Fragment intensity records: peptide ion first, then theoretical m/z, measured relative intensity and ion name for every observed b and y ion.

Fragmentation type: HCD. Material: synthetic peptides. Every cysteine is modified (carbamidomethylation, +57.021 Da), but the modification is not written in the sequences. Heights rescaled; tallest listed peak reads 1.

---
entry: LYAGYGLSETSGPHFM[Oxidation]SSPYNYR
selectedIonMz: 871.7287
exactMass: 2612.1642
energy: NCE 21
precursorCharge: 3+
mz_array: [175.12, 277.15, 348.19, 405.21, 568.28, 625.30, 707.81, 712.34, 736.32, 738.38, 779.84, 799.37, 825.41, 830.36, 886.41, 894.89, 938.40, 954.46, 994.94, 1023.45, 1055.50, 1104.99, 1133.50, 1142.54, 1169.02, 1199.56, 1250.55]
intensity_array: [0.020, 0.450, 0.190, 0.160, 0.220, 0.070, 0.050, 0.040, 0.160, 0.130, 0.120, 0.020, 0.030, 0.210, 0.040, 0.230, 0.810, 0.020, 0.260, 1.000, 0.020, 0.190, 0.490, 0.020, 0.650, 0.010, 0.030]
label: ["y1", "b2", "b3", "b4", "b5", "b6", "y11^2", "y5", "y12^2", "b7", "y13^2", "y6", "b8", "y14^2", "y7", "y15^2", "y16^2", "b9", "y17^2", "y18^2", "b10", "y19^2", "y20^2", "b11", "y21^2", "b12", "y22^2"]

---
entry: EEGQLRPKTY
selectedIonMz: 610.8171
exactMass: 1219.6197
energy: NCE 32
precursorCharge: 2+
mz_array: [182.08, 259.09, 283.13, 411.22, 444.17, 453.26, 469.76, 481.77, 508.28, 520.28, 546.30, 664.38, 713.36, 777.46, 905.52, 938.51, 962.54, 1039.55, 1091.58]
intensity_array: [0.220, 0.210, 0.400, 0.040, 0.050, 0.040, 0.030, 0.240, 0.250, 0.410, 0.160, 0.440, 0.340, 0.470, 0.110, 0.410, 1.000, 0.070, 0.050]
label: ["y1", "b2", "y2", "y3", "b4", "y7^2", "b8^2", "y8^2", "y4", "b9^2", "y9^2", "y5", "b6", "y6", "y7", "b8", "y8", "b9", "y9"]

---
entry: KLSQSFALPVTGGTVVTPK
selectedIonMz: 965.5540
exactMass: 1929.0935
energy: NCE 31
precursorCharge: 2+
mz_array: [147.11, 242.19, 244.17, 329.22, 345.21, 444.28, 457.28, 486.78, 528.31, 543.35, 544.31, 586.84, 691.38, 694.38, 701.42, 743.92, 758.44, 762.41, 859.49, 875.50, 958.56, 1055.61, 1071.62, 1168.69, 1172.67, 1229.69, 1239.73, 1386.80, 1387.76, 1473.83, 1486.83, 1585.89, 1686.94, 1688.92, 1802.01]
intensity_array: [0.100, 0.040, 0.570, 0.060, 0.280, 0.090, 0.040, 0.020, 0.020, 0.040, 0.040, 0.040, 0.090, 0.060, 0.030, 0.020, 0.070, 0.210, 0.140, 0.590, 0.040, 1.000, 0.130, 0.220, 0.070, 0.020, 0.160, 0.080, 0.100, 0.110, 0.050, 0.090, 0.090, 0.050, 0.020]
label: ["y1", "b2", "y2", "b3", "y3", "y4", "b4", "b9^2", "y11^2", "y5", "b5", "b11^2", "b6", "b14^2", "y7", "b15^2", "y8", "b7", "y9", "b8", "y10", "y11", "b10", "y12", "b11", "b12", "y13", "y14", "b14", "y15", "b15", "b16", "b17", "y17", "y18"]

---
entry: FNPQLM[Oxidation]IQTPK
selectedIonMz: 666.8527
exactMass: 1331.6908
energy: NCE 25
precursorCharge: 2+
mz_array: [244.17, 262.12, 345.21, 473.27, 536.30, 586.36, 593.32, 733.39, 846.48, 974.53, 1071.59]
intensity_array: [0.040, 0.100, 0.030, 0.010, 1.000, 0.020, 0.030, 0.040, 0.050, 0.010, 0.120]
label: ["y2", "b2", "y3", "y4", "y9^2", "y5", "y10^2", "y6", "y7", "y8", "y9"]

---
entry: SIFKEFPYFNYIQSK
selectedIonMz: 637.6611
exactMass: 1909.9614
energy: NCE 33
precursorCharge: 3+
mz_array: [147.11, 201.12, 234.14, 303.17, 348.19, 362.20, 450.23, 475.29, 476.29, 580.29, 605.33, 638.35, 718.35, 718.85, 752.40, 782.40, 849.45, 855.93, 899.46, 1012.51, 1062.53, 1159.58, 1273.63, 1306.65, 1435.69, 1436.69]
intensity_array: [0.050, 0.230, 0.200, 0.020, 0.030, 0.260, 0.010, 0.290, 0.090, 0.040, 0.120, 0.380, 0.020, 0.010, 1.000, 0.020, 0.030, 0.020, 0.310, 0.190, 0.070, 0.110, 0.020, 0.030, 0.020, 0.020]
label: ["y1", "b2", "y2", "b5^2", "b3", "y3", "y7^2", "y4", "b4", "b9^2", "b5", "y5", "y11^2", "b11^2", "b6", "y12^2", "b7", "y13^2", "y7", "b8", "y8", "b9", "b10", "y10", "y11", "b11"]

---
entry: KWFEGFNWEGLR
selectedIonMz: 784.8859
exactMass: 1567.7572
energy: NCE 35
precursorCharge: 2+
mz_array: [175.12, 288.20, 315.18, 345.22, 462.25, 474.27, 591.29, 648.31, 660.35, 774.39, 795.38, 921.46, 978.48, 1107.52, 1254.59, 1281.57, 1440.67]
intensity_array: [0.408, 0.051, 0.306, 0.439, 0.092, 0.092, 0.041, 0.020, 0.143, 0.174, 0.020, 0.133, 0.684, 0.581, 1.000, 0.010, 0.245]
label: ["y1", "y2", "b2", "y3", "b3", "y4", "b4", "b5", "y5", "y6", "b6", "y7", "y8", "y9", "y10", "b10", "y11"]

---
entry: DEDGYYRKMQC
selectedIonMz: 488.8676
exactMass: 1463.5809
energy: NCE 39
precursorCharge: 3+
mz_array: [179.05, 245.08, 307.11, 361.68, 438.15, 443.21, 524.74, 553.25, 566.24, 610.76, 722.34, 885.41, 1048.47]
intensity_array: [1.000, 0.165, 0.062, 0.021, 0.021, 0.093, 0.062, 0.217, 0.052, 0.124, 0.082, 0.144, 0.031]
label: ["y1", "b2", "y2", "y5^2", "y3", "y6^2", "y7^2", "y8^2", "y4", "y9^2", "y5", "y6", "y7"]

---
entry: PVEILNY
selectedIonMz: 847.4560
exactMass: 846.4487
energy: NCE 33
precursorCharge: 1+
mz_array: [197.13, 296.12, 326.17, 409.21, 439.26, 552.34, 666.38]
intensity_array: [0.290, 0.060, 1.000, 0.010, 0.500, 0.090, 0.020]
label: ["b2", "y2", "b3", "y3", "b4", "b5", "b6"]

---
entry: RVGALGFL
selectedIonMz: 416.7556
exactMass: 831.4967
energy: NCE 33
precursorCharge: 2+
mz_array: [132.10, 279.17, 384.24, 497.32, 554.34, 701.41]
intensity_array: [0.340, 0.090, 0.120, 0.110, 1.000, 0.370]
label: ["y1", "y2", "b4", "b5", "b6", "b7"]

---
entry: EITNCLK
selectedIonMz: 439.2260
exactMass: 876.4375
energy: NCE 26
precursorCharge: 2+
mz_array: [147.11, 243.13, 260.20, 318.16, 374.70, 420.23, 534.27, 635.32, 748.40]
intensity_array: [0.200, 0.060, 0.090, 0.280, 0.010, 0.220, 0.430, 1.000, 0.030]
label: ["y1", "b2", "y2", "y5^2", "y6^2", "y3", "y4", "y5", "y6"]

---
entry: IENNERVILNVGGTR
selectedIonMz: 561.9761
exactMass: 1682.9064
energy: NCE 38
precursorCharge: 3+
mz_array: [175.12, 243.13, 276.17, 333.19, 357.18, 378.69, 390.21, 428.22, 489.28, 542.83, 603.32, 607.35, 647.86, 664.38, 704.88, 716.40, 721.40, 755.40, 756.36, 785.92, 829.49, 855.43, 928.56, 968.52, 1081.60, 1195.64]
intensity_array: [0.320, 0.240, 0.020, 0.060, 0.020, 0.080, 0.590, 0.050, 0.260, 0.130, 0.430, 0.110, 0.020, 0.130, 0.020, 0.330, 1.000, 0.020, 0.120, 0.910, 0.180, 0.230, 0.140, 0.170, 0.060, 0.060]
label: ["y1", "b2", "y2", "y3", "b3", "b6^2", "y4", "b7^2", "y5", "y10^2", "y6", "y11^2", "b11^2", "y12^2", "b13^2", "y7", "y13^2", "b14^2", "b6", "y14^2", "y8", "b7", "y9", "b8", "b9", "b10"]